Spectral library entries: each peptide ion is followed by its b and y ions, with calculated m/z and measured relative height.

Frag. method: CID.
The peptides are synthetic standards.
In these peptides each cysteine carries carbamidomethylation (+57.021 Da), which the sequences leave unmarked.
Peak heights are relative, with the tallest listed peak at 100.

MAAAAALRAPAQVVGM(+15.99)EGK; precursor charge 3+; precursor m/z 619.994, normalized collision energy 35
203.085, 4 [b_2]
204.134, 1 [y_2]
269.121, 1 [y_5^2]
274.122, 12 [b_3]
318.655, 1 [y_6^2]
333.177, 1 [y_3]
345.159, 9 [b_4]
368.189, 1 [y_7^2]
378.713, 4 [b_8^2]
414.231, 2 [b_9^2]
416.196, 11 [b_5]
432.218, 2 [y_8^2]
462.758, 2 [b_10^2]
480.212, 2 [y_4]
487.233, 13 [b_6]
498.276, 4 [b_11^2]
516.263, 14 [y_10^2]
537.234, 19 [y_5]
551.782, 13 [y_11^2]
562.306, 18 [b_12^2]
600.317, 14 [b_7]
611.840, 30 [b_13^2]
629.832, 32 [y_12^2]
636.302, 20 [y_6]
661.374, 11 [b_14^2]
686.374, 40 [y_13^2]
689.885, 3 [b_15^2]
721.893, 92 [y_14^2]
735.371, 11 [y_7]
756.419, 12 [b_8]
757.411, 100 [y_15^2]
792.930, 50 [y_16^2]
827.456, 11 [b_9]
827.924, 11 [b_17^2]
828.448, 90 [y_17^2]
856.435, 4 [b_18^2]
863.967, 26 [y_18^2]
924.508, 1 [b_10]
934.466, 1 [y_9]
995.545, 2 [b_11]
1031.519, 3 [y_10]
1102.556, 1 [y_11]
1123.604, 1 [b_12]
1222.672, 1 [b_13]
1321.741, 1 [b_14]

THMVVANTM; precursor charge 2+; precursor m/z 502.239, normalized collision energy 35
150.058, 15 [y_1]
235.115, 3 [b_4^2]
239.114, 9 [b_2]
251.106, 55 [y_2]
320.168, 1 [b_6^2]
365.149, 22 [y_3]
370.154, 7 [b_3]
377.189, 4 [b_7^2]
427.713, 100 [b_8^2]
436.186, 41 [y_4]
451.715, 4 [y_8^2]
469.223, 53 [b_4]
535.254, 24 [y_5]
568.291, 83 [b_5]
634.323, 3 [y_6]
639.328, 42 [b_6]
753.371, 86 [b_7]
765.363, 4 [y_7]
854.419, 74 [b_8]

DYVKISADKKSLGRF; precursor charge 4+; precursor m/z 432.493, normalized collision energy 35
166.086, 3 [y_1]
190.108, 1 [y_3^2]
236.478, 1 [y_6^3]
279.098, 9 [b_2]
279.176, 9 [y_7^3]
290.166, 1 [y_5^2]
317.519, 1 [y_8^3]
322.187, 1 [y_2]
341.198, 2 [y_9^3]
354.214, 2 [y_6^2]
370.208, 4 [y_10^3]
378.166, 2 [b_3]
379.209, 4 [y_3]
383.549, 1 [b_10^3]
389.211, 1 [b_7^2]
407.903, 4 [y_11^3]
412.559, 3 [b_11^3]
418.261, 15 [y_7^2]
450.602, 9 [y_12^3]
469.261, 1 [b_13^3]
475.775, 4 [y_8^2]
483.624, 100 [y_13^3]
492.293, 1 [y_4]
506.261, 1 [b_4]
510.772, 1 [b_9^2]
511.293, 7 [y_9^2]
521.295, 4 [b_14^3]
537.979, 8 [y_14^3]
554.809, 12 [y_10^2]
574.819, 2 [b_10^2]
579.325, 3 [y_5]
611.351, 21 [y_11^2]
618.335, 1 [b_11^2]
619.345, 1 [b_5]
675.399, 1 [y_12^2]
703.388, 1 [b_13^2]
706.377, 1 [b_6]
707.420, 1 [y_6]
777.414, 1 [b_7]
806.464, 1 [y_14^2]
835.515, 1 [y_7]
892.441, 1 [b_8]
950.542, 1 [y_8]
1020.536, 1 [b_9]
1108.611, 1 [y_10]

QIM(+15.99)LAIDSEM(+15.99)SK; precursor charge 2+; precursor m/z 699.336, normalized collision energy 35
234.145, 2 [y_2]
242.150, 4 [b_2]
381.180, 6 [y_3]
389.185, 5 [b_3]
413.187, 2 [y_7^2]
448.705, 1 [y_8^2]
502.269, 8 [b_4]
505.247, 2 [y_9^2]
510.223, 8 [y_4]
573.307, 16 [b_5]
578.765, 16 [y_10^2]
597.255, 30 [y_5]
635.307, 18 [y_11^2]
686.391, 16 [b_6]
712.282, 100 [y_6]
801.417, 9 [b_7]
825.366, 89 [y_7]
888.450, 3 [b_8]
896.403, 43 [y_8]
1009.487, 25 [y_9]
1017.492, 1 [b_9]
1156.522, 21 [y_10]
1164.527, 2 [b_10]
1251.560, 6 [b_11]
1269.606, 4 [y_11]

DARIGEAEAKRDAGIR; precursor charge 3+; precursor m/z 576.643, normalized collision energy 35
173.116, 1 [y_3^2]
175.119, 8 [y_1]
187.071, 1 [b_2]
208.634, 1 [y_4^2]
257.143, 1 [b_5^2]
266.148, 1 [y_5^2]
288.203, 1 [y_2]
321.664, 1 [b_6^2]
343.172, 6 [b_3]
344.198, 4 [y_6^2]
345.224, 2 [y_3]
357.182, 1 [b_7^2]
408.246, 2 [y_7^2]
416.262, 89 [y_4]
421.704, 1 [b_8^2]
443.764, 100 [y_8^2]
456.257, 2 [b_4]
457.222, 1 [b_9^2]
508.286, 1 [y_9^2]
513.278, 5 [b_5]
521.270, 2 [b_10^2]
531.289, 12 [y_5]
543.804, 66 [y_10^2]
599.320, 34 [b_11^2]
608.326, 11 [y_11^2]
636.836, 21 [y_12^2]
642.321, 24 [b_6]
656.834, 67 [b_12^2]
687.390, 1 [y_6]
692.352, 2 [b_13^2]
693.378, 28 [y_13^2]
713.358, 7 [b_7]
720.863, 12 [b_14^2]
771.429, 1 [y_14^2]
777.405, 43 [b_15^2]
815.485, 2 [y_7]
842.400, 31 [b_8]
886.522, 1 [y_8]
913.437, 4 [b_9]
1041.532, 2 [b_10]
1086.601, 1 [y_10]

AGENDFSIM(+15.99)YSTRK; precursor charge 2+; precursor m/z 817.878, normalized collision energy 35
258.108, 5 [b_3]
303.214, 4 [y_2]
372.151, 6 [b_4]
404.262, 11 [y_3]
487.178, 46 [b_5]
491.294, 40 [y_4]
501.258, 4 [y_8^2]
574.792, 33 [y_9^2]
632.306, 13 [y_10^2]
634.247, 20 [b_6]
654.357, 60 [y_5]
689.327, 99 [y_11^2]
744.825, 15 [b_13^2]
753.848, 39 [y_12^2]
782.359, 27 [y_13^2]
801.392, 78 [y_6]
834.363, 5 [b_8]
914.476, 37 [y_7]
981.398, 8 [b_9]
1001.508, 94 [y_8]
1144.462, 7 [b_10]
1148.577, 100 [y_9]
1231.494, 4 [b_11]
1263.604, 17 [y_10]
1332.541, 1 [b_12]
1377.647, 4 [y_11]
1488.642, 9 [b_13]
1506.689, 8 [y_12]

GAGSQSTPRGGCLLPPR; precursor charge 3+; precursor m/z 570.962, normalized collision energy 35
175.119, 2 [y_1]
185.116, 1 [y_3^2]
186.087, 3 [b_3]
272.172, 2 [y_2]
273.119, 4 [b_4]
298.200, 2 [y_5^2]
369.224, 19 [y_3]
378.215, 1 [y_6^2]
401.178, 8 [b_5]
435.237, 7 [y_8^2]
450.220, 3 [b_10^2]
478.731, 4 [b_11^2]
482.309, 10 [y_4]
488.210, 4 [b_6]
513.287, 5 [y_9^2]
561.814, 63 [y_10^2]
589.258, 5 [b_7]
595.393, 3 [y_5]
612.338, 34 [y_11^2]
615.288, 5 [b_13^2]
655.854, 100 [y_12^2]
671.830, 18 [b_14^2]
686.310, 1 [b_8]
719.883, 33 [y_13^2]
720.357, 22 [b_15^2]
755.423, 8 [y_6]
763.399, 23 [y_14^2]
768.883, 2 [b_16^2]
791.910, 46 [y_15^2]
812.445, 1 [y_7]
827.428, 1 [y_16^2]
842.411, 1 [b_9]
869.466, 2 [y_8]
899.433, 2 [b_10]
956.454, 1 [b_11]
1025.567, 1 [y_9]
1116.485, 1 [b_12]
1229.569, 1 [b_13]
1342.653, 1 [b_14]

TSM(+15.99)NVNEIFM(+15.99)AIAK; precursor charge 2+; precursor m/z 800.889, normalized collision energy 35
331.234, 6 [y_3]
336.122, 2 [b_3]
402.271, 8 [y_4]
405.233, 1 [y_7^2]
450.165, 5 [b_4]
549.234, 35 [b_5]
549.307, 35 [y_5]
576.310, 1 [y_10^2]
633.332, 1 [y_11^2]
663.277, 6 [b_6]
696.375, 46 [y_6]
706.849, 39 [y_12^2]
750.365, 7 [y_13^2]
792.319, 57 [b_7]
809.459, 15 [y_7]
905.403, 13 [b_8]
938.502, 21 [y_8]
1052.472, 100 [b_9]
1052.544, 100 [y_9]
1151.613, 10 [y_10]
1199.507, 5 [b_10]
1265.656, 18 [y_11]
1270.544, 6 [b_11]
1383.628, 19 [b_12]
1412.691, 1 [y_12]
1454.665, 7 [b_13]

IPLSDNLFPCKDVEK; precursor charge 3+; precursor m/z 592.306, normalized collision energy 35
188.116, 1 [y_3^2]
211.144, 5 [b_2]
276.155, 1 [y_2]
324.228, 1 [b_3]
375.224, 5 [y_3]
389.692, 1 [y_6^2]
411.260, 1 [b_4]
438.218, 20 [y_7^2]
490.251, 2 [y_4]
511.752, 5 [y_8^2]
526.287, 2 [b_5]
568.294, 1 [y_9^2]
618.346, 1 [y_5]
625.316, 7 [y_10^2]
640.330, 7 [b_6]
643.334, 1 [b_11^2]
682.829, 3 [y_11^2]
700.848, 10 [b_12^2]
726.345, 40 [y_12^2]
750.382, 1 [b_13^2]
753.414, 13 [b_7]
778.376, 1 [y_6]
782.887, 87 [y_13^2]
814.903, 1 [b_14^2]
831.414, 100 [y_14^2]
875.429, 24 [y_7]
900.483, 4 [b_8]
997.535, 1 [b_9]
1022.498, 1 [y_8]
1135.582, 1 [y_9]
1157.566, 1 [b_10]
1249.625, 1 [y_10]
1400.688, 1 [b_12]

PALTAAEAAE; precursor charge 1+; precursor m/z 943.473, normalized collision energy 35
282.181, 2 [b_3]
290.135, 1 [y_3]
383.229, 6 [b_4]
419.177, 1 [y_4]
454.266, 10 [b_5]
490.214, 1 [y_5]
525.303, 19 [b_6]
561.251, 2 [y_6]
654.346, 40 [b_7]
662.299, 5 [y_7]
725.383, 92 [b_8]
775.383, 3 [y_8]
796.420, 100 [b_9]
846.420, 1 [y_9]

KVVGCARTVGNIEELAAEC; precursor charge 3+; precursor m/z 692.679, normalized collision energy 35
228.171, 1 [b_2]
308.091, 3 [y_2]
308.168, 3 [b_6^2]
327.239, 1 [b_3]
379.128, 4 [y_3]
384.261, 1 [b_4]
386.218, 1 [b_7^2]
450.165, 3 [y_4]
486.276, 1 [b_9^2]
544.291, 1 [b_5]
563.249, 2 [y_5]
571.809, 1 [b_11^2]
628.351, 4 [b_12^2]
731.354, 1 [y_13^2]
757.393, 6 [b_14^2]
771.429, 1 [b_7]
813.935, 18 [b_15^2]
821.335, 2 [y_7]
846.888, 1 [y_15^2]
849.454, 39 [b_16^2]
872.477, 1 [b_8]
884.972, 57 [b_17^2]
934.419, 1 [y_8]
949.494, 100 [b_18^2]
974.467, 1 [y_18^2]
1028.567, 1 [b_10]
1048.462, 1 [y_9]
1105.483, 1 [y_10]
1142.610, 1 [b_11]
1204.551, 1 [y_11]
1255.694, 1 [b_12]
1384.737, 1 [b_13]

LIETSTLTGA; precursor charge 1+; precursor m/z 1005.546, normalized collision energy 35
356.218, 2 [b_3]
361.208, 1 [y_4]
457.266, 7 [b_4]
462.256, 5 [y_5]
544.298, 4 [b_5]
549.288, 6 [y_6]
645.345, 31 [b_6]
650.336, 12 [y_7]
758.429, 71 [b_7]
779.378, 18 [y_8]
859.477, 74 [b_8]
892.462, 1 [y_9]
916.499, 100 [b_9]

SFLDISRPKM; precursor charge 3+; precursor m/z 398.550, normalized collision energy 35
150.058, 1 [y_1]
235.108, 11 [b_2]
266.157, 1 [y_4^2]
278.153, 1 [y_2]
309.673, 1 [y_5^2]
348.192, 1 [b_3]
366.215, 3 [y_6^2]
375.206, 1 [y_3]
410.222, 1 [b_7^2]
423.729, 7 [y_7^2]
458.748, 1 [b_8^2]
463.219, 1 [b_4]
480.271, 100 [y_8^2]
522.795, 1 [b_9^2]
531.307, 1 [y_4]
553.805, 2 [y_9^2]
576.303, 1 [b_5]
618.339, 1 [y_5]
731.423, 1 [y_6]
819.436, 1 [b_7]
846.450, 1 [y_7]

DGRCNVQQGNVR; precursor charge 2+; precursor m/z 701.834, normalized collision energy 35
274.187, 1 [y_2]
329.157, 2 [b_3]
388.230, 1 [y_3]
415.682, 1 [b_7^2]
445.252, 4 [y_4]
489.187, 1 [b_4]
508.222, 2 [b_9^2]
573.310, 5 [y_5]
603.230, 4 [b_5]
614.778, 2 [b_11^2]
615.810, 1 [y_10^2]
644.320, 100 [y_11^2]
800.437, 2 [y_7]
830.357, 3 [b_7]
914.480, 2 [y_8]
958.416, 6 [b_8]
1015.437, 1 [b_9]
1074.511, 6 [y_9]
1129.480, 1 [b_10]
1228.549, 3 [b_11]
1230.612, 1 [y_10]